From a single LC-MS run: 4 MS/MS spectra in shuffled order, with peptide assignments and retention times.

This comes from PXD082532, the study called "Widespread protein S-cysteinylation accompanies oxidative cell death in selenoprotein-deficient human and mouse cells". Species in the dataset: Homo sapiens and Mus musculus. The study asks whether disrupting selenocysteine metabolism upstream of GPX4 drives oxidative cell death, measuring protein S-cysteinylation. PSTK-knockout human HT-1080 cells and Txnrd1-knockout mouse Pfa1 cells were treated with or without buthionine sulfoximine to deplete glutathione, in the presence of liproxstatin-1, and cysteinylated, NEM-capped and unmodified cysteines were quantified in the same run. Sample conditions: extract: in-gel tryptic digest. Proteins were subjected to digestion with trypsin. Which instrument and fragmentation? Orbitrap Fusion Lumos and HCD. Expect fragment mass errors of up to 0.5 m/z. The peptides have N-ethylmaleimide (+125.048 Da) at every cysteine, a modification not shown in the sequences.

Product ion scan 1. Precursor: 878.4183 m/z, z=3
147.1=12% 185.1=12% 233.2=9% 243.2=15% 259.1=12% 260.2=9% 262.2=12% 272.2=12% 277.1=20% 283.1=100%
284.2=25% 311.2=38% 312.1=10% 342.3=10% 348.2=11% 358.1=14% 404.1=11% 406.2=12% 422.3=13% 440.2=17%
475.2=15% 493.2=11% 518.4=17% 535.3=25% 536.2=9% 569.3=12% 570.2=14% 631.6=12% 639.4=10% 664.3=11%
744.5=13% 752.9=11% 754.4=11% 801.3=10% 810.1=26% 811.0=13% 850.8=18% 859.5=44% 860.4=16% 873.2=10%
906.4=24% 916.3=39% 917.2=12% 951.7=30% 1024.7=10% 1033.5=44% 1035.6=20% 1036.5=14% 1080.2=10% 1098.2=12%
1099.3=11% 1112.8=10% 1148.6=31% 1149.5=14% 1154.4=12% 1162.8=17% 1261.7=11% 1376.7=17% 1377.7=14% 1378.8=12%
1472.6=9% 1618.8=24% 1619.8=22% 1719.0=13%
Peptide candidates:
  YFEEYALVNQDILENKESWDK - 99%
Annotation: 147.1 y1 | 262.2 y2 | 283.1 a2 | 311.2 b2 | 440.2 b3 | 518.4 y8^2 | 535.3 y4 | 536.2 y4 isotope | 569.3 b4 | 631.6 y10^2 | 664.3 y5 | 752.9 y12^2 | 810.1 y13^2 | 859.5 y14^2 | 906.4 y7 | 916.3 y15^2 or b7 | 951.7 y16^2 | 1035.6 y8 | 1036.5 y8 isotope | 1148.6 y9 | 1149.5 y9 isotope | 1261.7 y10 | 1376.7 y11 | 1377.7 y11 isotope | 1618.8 y13 | 1619.8 y13 isotope
Retention time: 95.0 min

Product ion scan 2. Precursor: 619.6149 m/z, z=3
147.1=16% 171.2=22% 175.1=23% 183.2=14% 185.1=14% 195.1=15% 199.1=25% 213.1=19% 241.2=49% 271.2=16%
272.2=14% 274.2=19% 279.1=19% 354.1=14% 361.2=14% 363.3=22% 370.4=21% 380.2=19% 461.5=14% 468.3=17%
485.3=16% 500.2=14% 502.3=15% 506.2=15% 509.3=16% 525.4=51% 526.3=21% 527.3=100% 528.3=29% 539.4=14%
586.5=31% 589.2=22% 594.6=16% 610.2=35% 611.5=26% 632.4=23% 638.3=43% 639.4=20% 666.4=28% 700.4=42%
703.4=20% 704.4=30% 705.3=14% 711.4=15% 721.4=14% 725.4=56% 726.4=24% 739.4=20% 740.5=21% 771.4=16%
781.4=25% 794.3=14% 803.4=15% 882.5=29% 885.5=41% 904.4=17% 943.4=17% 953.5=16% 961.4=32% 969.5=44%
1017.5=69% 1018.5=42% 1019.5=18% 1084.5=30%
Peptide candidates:
  KGADIM(ox)YTGTVDCWR - 99%
Annotation: 175.1 y1 | 354.1 b4-H2O | 361.2 y2 | 468.3 b5-NH3 or b9-H2O^2 | 485.3 b5 | 589.2 y3 | 632.4 b6 | 704.4 y4 | 705.3 y4 isotope | 803.4 y5 | 904.4 y6 | 953.5 b9 | 961.4 y7
Retention time: 65.1 min

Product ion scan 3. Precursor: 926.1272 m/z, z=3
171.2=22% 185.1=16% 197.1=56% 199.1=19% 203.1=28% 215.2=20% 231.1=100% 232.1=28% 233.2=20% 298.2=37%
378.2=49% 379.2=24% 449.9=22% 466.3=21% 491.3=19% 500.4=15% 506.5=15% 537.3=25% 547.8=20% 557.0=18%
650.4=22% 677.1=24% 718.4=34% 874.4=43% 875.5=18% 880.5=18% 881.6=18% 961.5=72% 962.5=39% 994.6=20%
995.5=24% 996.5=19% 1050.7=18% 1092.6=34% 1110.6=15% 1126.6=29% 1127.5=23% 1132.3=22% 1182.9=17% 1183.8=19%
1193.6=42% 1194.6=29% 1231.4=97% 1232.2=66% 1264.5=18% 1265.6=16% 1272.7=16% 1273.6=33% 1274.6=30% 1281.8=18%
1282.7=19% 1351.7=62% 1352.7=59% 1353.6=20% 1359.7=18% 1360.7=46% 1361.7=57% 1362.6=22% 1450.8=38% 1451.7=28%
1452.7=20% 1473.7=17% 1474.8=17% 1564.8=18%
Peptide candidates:
  LTTPTYGDLNHLVSATMSGVTTCLR - 99%
Annotation: 197.1 b2-H2O | 215.2 b2 | 298.2 b3-H2O | 718.4 y5 | 874.4 y7 | 875.5 y7 isotope | 961.5 y8 | 1050.7 y19^2 | 1092.6 y9 | 1132.3 y20^2 | 1182.9 y21^2 | 1193.6 y10 | 1194.6 y10 isotope | 1231.4 y22^2 | 1264.5 y11 | 1265.6 y11 isotope | 1272.7 y23-H2O^2 | 1281.8 y23^2 | 1351.7 y12 | 1352.7 y12 isotope | 1450.8 y13 | 1451.7 y13 isotope
Retention time: 118.4 min

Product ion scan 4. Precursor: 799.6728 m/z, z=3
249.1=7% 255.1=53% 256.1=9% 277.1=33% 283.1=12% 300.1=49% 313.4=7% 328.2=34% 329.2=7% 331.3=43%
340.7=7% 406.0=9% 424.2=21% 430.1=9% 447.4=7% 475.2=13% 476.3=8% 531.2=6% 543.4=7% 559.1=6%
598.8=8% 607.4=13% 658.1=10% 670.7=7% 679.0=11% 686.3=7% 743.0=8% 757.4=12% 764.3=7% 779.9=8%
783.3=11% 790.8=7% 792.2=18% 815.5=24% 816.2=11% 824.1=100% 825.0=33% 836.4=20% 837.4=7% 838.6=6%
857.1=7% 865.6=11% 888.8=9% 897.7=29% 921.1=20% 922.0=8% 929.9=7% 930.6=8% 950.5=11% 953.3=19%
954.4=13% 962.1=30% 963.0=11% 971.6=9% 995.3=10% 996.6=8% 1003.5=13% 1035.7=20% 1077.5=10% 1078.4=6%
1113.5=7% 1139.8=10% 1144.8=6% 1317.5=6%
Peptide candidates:
  CVFEM(ox)PNENDKLNDM(ox)EPSK - 99%
Annotation: 300.1 a2 | 328.2 b2 | 331.3 y3 | 475.2 b3 | 598.8 y15^3 | 607.4 y5 | 824.1 y14^2 | 836.4 y7 | 837.4 y7 isotope | 897.7 y15^2 | 962.1 y16^2 | 1035.7 y17^2 | 1077.5 y9 | 1078.4 y9 isotope
Retention time: 60.7 min